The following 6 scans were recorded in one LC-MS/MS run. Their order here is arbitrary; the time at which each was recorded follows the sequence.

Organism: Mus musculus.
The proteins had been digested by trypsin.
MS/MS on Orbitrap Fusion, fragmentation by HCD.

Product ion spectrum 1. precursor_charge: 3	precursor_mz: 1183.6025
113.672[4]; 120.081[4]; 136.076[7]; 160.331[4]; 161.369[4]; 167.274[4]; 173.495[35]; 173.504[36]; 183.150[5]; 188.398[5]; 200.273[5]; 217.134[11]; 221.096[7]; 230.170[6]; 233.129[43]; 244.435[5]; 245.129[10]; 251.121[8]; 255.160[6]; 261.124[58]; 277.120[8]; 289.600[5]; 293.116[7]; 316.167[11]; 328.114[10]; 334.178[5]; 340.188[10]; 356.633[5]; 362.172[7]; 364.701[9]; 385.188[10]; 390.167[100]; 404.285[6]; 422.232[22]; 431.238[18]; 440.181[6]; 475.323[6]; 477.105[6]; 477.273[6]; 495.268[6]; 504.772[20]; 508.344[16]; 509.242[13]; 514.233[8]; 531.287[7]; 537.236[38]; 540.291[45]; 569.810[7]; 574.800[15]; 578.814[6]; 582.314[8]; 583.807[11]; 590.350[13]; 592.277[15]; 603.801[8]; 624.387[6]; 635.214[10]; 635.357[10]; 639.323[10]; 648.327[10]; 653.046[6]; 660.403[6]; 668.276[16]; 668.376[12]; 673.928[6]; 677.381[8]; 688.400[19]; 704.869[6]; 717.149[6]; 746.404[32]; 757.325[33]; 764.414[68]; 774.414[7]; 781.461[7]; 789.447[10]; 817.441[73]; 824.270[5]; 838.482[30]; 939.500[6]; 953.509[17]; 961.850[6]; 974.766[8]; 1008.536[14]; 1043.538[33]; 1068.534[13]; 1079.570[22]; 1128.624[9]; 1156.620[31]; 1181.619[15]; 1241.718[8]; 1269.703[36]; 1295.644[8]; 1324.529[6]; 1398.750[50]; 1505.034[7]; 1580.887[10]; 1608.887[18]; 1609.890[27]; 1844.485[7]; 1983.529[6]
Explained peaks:
508.34 → y2 +GK(tmtpro)
668.38 → y3 +C(cam)
781.46 → y4 +L
838.48 → y5 +G
953.51 → y6 +N(deam)
1068.53 → y7 +D
1181.62 → y8 +L
404.29 → b1 +(tmtpro)-V
475.32 → b2 +A
590.35 → b3 +D
677.38 → b4 +S
764.41 → b5 +S
1008.54 → b7 +PF
1079.57 → b8 +A
1295.64 → b10 +SE
582.31 → y8-18^2
746.40 → b5-18
120.08 → F immonium
Peptide: (tmtpro)-VADSSPFASELLIPDDC(cam)FVLDN(deam)GLC(cam)GK(tmtpro) - confident
RT: 349.4 min

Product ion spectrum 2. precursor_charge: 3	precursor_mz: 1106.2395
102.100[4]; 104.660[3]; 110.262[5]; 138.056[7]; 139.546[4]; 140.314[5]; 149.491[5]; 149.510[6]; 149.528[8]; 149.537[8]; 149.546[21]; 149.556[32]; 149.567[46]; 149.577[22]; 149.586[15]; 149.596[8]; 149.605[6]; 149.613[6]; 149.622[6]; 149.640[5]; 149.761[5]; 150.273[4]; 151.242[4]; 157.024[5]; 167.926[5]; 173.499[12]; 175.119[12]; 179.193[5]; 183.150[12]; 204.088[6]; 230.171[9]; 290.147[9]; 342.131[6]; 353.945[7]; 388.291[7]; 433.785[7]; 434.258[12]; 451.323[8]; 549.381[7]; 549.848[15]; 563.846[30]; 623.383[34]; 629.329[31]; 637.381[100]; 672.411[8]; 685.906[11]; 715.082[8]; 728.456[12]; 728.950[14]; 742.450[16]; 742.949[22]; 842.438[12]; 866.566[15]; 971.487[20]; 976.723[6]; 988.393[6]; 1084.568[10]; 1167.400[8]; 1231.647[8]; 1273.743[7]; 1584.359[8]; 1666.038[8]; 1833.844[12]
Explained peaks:
175.12 → y1 +R
290.15 → y2 +D
629.33 → y5 +PLE
842.44 → y7 +NV
971.49 → y8 +Q(deam)
1084.57 → y9 +I
1231.65 → y10 +F
1833.84 → y15
434.26 → b1 +(tmtpro)-E
866.57 → b2 +K(tmtpro)
433.79 → b2^2
563.85 → b4^2 +PY
1273.74 → b5 +F
637.38 → b5^2
685.91 → b6^2 +P
742.45 → b7^2 +I
342.13 → PED internal
742.95 → b7^2 isotope
Peptide: (tmtpro)-EK(tmtpro)PYFPIPEDC(cam)TFIQ(deam)NVPLEDR - fairly confident; alternatively (tmtpro)-EK(tmtpro)PYFPIPEDC(cam)TFIQN(deam)VPLEDR - doubtful
RT: 283.4 min

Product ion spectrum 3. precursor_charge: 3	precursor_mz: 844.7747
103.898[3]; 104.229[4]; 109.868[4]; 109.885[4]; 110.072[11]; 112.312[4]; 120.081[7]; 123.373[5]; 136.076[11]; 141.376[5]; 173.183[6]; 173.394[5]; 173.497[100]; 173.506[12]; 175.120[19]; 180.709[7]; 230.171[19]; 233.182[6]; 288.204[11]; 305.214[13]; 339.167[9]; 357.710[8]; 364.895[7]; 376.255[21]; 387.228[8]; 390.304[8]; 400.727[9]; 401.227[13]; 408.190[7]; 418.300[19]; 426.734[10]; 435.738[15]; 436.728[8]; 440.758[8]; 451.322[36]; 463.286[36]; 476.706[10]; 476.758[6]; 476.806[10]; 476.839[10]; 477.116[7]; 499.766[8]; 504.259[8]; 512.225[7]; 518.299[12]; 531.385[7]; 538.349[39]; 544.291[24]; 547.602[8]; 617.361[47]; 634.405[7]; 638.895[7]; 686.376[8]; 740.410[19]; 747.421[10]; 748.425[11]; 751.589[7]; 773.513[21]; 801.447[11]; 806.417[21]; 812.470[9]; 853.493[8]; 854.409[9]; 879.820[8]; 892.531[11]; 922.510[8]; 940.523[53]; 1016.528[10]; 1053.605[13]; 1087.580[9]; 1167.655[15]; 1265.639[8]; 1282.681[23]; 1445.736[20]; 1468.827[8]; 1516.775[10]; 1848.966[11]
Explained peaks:
175.12 → y1 +R
288.20 → y2 +L
538.35 → y4 +HL
740.41 → y6 +SD
853.49 → y7 +L
940.52 → y8 +S
1053.61 → y9 +L
1167.66 → y10 +N
1282.68 → y11 +D
1445.74 → y12 +Y
1516.78 → y13 +A
376.26 → b1 +(tmtpro)-A
463.29 → b2 +S
617.36 → b4 +PG
801.45 → b6 +PS
1016.53 → b8 +SQ
1087.58 → b9 +A
922.51 → y8-18
518.30 → y9-18^2
339.17 → SPGP internal
110.07 → H immonium
136.08 → Y immonium
305.21 → intact tag
Peptide: (tmtpro)-ASPGPSSQAYDNLSLSDHLLR - confident
RT: 162.3 min

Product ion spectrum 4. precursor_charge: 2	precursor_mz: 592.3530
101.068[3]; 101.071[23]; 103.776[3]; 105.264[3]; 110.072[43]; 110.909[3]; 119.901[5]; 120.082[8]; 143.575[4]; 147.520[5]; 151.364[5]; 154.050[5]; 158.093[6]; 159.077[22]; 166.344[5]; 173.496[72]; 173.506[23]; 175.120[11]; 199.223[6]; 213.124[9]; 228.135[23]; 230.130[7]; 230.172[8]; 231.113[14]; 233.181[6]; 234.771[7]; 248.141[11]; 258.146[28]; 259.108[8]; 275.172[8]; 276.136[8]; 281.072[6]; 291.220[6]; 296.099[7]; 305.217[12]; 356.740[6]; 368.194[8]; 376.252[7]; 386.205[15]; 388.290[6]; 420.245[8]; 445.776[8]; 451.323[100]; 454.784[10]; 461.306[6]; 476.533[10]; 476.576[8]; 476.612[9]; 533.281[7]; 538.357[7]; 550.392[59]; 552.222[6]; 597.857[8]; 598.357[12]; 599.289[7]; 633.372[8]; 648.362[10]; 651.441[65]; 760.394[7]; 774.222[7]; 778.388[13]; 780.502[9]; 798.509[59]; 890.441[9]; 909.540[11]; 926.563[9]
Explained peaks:
451.32 → y1 +K(tmtpro)
550.39 → y2 +V
651.44 → y3 +T
798.51 → y4 +F
926.56 → y5 +Q
159.08 → b2 +TG
258.15 → b3 +V
386.21 → b4 +Q
780.50 → y4-18
909.54 → y5-17
454.78 → y5-18^2
368.19 → b4-18
228.14 → VQ internal
248.14 → QF-28 internal
276.14 → QF internal
101.07 → Q immonium
120.08 → F immonium
305.22 → intact tag
Peptide: TGVQFTVK(tmtpro) - confident
RT: 104.8 min

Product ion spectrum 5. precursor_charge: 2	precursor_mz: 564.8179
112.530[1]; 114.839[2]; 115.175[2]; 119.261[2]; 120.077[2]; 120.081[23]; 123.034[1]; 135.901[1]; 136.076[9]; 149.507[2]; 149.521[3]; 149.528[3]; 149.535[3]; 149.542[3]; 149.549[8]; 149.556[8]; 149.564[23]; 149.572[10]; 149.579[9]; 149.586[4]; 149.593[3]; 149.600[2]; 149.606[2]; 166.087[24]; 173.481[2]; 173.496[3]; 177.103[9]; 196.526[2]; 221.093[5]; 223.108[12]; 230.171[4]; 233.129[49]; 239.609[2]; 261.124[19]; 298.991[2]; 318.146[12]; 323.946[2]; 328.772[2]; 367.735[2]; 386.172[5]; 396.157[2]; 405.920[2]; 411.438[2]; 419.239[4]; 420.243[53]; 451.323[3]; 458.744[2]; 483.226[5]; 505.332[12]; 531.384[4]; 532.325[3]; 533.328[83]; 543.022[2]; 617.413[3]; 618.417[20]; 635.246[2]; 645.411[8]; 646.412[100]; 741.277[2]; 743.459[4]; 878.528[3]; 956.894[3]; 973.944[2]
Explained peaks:
166.09 → y1 +F
223.11 → y2 +G
386.17 → y3 +Y
483.23 → y4 +P
420.24 → b1 +(tmtpro)-D
533.33 → b2 +L
646.41 → b3 +L
743.46 → b4 +P
505.33 → a2
618.42 → a3
221.09 → YG internal
233.13 → PY-28 internal
261.12 → PY internal
318.15 → PYG internal
120.08 → F immonium
136.08 → Y immonium
Peptide: (tmtpro)-DLLPYGF - confident
RT: 306.9 min

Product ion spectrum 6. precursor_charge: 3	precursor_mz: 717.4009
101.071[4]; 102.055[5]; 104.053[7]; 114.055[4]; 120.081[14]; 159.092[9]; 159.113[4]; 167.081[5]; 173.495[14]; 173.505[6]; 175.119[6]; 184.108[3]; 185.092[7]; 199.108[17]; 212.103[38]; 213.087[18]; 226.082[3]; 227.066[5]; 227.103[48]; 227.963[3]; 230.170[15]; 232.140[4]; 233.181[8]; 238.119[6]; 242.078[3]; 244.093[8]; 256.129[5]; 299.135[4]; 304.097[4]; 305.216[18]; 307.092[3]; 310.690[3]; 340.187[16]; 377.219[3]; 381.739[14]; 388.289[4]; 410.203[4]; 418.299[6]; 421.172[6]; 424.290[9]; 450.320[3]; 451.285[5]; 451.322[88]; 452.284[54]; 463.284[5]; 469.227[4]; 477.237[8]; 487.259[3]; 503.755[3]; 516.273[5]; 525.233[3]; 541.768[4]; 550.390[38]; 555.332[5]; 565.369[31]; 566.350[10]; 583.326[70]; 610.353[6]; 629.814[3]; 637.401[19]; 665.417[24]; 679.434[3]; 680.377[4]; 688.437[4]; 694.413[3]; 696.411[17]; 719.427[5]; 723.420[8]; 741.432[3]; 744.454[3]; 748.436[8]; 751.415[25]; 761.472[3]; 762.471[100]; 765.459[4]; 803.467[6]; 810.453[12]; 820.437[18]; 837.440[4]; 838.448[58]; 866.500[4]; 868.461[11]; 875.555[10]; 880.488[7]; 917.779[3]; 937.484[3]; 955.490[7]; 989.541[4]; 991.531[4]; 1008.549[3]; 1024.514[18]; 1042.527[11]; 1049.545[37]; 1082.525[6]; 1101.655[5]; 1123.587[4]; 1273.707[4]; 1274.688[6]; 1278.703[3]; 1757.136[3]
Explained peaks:
451.32 → y1 +K(tmtpro)
550.39 → y2 +V
665.42 → y3 +D
762.47 → y4 +P
381.74 → y4^2
875.56 → y5 +L
1101.66 → y7 +PE
452.28 → b1 +(tmtpro)-F
583.33 → b2 +M
680.38 → b3 +P
751.42 → b4 +A
838.45 → b5 +S
1049.55 → b7 +PN
744.45 → y4-18
820.44 → b5-18
424.29 → a1
555.33 → a2
723.42 → a4
810.45 → a5
167.08 → SP-18 internal
184.11 → PN-28 internal
185.09 → SP internal
199.11 → PE-28 internal
212.10 → PN internal
213.09 → PD internal
227.10 → PE internal
238.12 → PAS-18 internal
256.13 → PAS internal
299.14 → SPN internal
340.19 → PEL internal
102.06 → E immonium
104.05 → M immonium
120.08 → F immonium
305.22 → intact tag
Peptide: (tmtpro)-FMPASPNPELPDVK(tmtpro) - confident
RT: 229.7 min